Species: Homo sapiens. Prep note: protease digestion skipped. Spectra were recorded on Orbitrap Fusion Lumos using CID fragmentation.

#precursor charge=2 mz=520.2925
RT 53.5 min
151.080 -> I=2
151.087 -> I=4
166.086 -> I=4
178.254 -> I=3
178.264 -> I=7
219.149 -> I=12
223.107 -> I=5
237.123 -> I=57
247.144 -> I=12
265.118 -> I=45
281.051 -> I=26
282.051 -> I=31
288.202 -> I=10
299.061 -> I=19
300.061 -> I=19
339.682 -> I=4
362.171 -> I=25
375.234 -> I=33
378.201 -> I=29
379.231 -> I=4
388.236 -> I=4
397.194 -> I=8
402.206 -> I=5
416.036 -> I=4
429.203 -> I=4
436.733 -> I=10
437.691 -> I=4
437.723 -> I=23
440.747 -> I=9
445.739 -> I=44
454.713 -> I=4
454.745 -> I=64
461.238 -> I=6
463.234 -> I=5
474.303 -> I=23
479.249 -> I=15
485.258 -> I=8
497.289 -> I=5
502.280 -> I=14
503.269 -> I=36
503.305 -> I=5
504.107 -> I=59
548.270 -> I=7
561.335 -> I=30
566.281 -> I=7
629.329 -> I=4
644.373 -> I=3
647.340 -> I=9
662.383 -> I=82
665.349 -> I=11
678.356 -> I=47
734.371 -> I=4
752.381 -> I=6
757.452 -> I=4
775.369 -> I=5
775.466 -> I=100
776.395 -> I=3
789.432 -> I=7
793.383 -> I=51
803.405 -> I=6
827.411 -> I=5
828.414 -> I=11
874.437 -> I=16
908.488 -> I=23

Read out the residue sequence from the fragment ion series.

Precursor record: m/z 520.2925 | charge 2+ | neutral mass 1038.570 Da.

y series, reading in from the C-terminus, initial value water plus a proton (19.018):
y2 288.202: +269.184 = a gap, perhaps L/I + R
y3 375.234: +87.032 = S
y4 474.303: +99.069 = V
y5 561.335: +87.032 = S
y6 662.383: +101.048 = T
y7 775.466: +113.083 = L/I
Difference between MH+ and the last y ion: 264.11 = a gap, perhaps T + Y

The b ions, taken from the N-terminus, build up from a proton (1.007):
b2 265.118: +264.111 = a gap, perhaps T + Y
b3 378.201: +113.083 = L/I
b4 479.249: +101.048 = T
b5 566.281: +87.032 = S
b6 665.349: +99.068 = V
b7 752.381: +87.032 = S
b8 908.488: +156.107 = R
Whole peptide (MH+, less water) minus the last b ion: 113.08 = L/I

That gives [264.111 Da]LTSVSRL; these steps do not settle the rest. Any L could be I.

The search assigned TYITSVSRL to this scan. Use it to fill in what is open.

264.111: TY, 264.111 by calculation
Total: 1038.571 Da calculated, 1038.570 Da from the precursor.

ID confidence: confident
Peaks accounted for: a2 (237.123), b2 (265.118), y2 (288.202), y3 (375.234), b3 (378.201), y7-H2O++ (379.231), y7++ (388.236), b8-H2O++ (445.739), b8++ (454.745), b4-H2O (461.238), y4 (474.303), b4 (479.249), b5-H2O (548.270), y5 (561.335), b5 (566.281), y6-H2O (644.373), b6-H2O (647.340), y6 (662.383), b6 (665.349), b7-H2O (734.371), b7 (752.381), y7-H2O (757.452), y7 (775.466), b8 (908.488)